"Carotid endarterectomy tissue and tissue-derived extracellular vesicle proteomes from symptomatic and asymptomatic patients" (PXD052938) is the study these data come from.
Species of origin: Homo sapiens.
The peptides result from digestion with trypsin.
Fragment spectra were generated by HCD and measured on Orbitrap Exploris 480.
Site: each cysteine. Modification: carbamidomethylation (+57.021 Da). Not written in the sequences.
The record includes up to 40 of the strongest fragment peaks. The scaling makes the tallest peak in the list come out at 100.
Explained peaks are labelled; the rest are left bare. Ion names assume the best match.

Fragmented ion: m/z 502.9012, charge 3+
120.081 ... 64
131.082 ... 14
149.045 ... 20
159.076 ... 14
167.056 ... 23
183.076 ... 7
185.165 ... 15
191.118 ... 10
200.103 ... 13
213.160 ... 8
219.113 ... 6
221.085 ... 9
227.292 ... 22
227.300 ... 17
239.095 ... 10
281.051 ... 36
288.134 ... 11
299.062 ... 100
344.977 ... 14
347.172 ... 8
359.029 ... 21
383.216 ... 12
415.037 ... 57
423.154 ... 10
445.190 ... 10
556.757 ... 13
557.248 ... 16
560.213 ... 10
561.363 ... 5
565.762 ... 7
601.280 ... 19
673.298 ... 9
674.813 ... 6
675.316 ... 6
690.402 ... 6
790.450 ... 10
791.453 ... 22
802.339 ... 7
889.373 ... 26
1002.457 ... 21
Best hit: no reliable match
Neutral mass: 1505.682 Da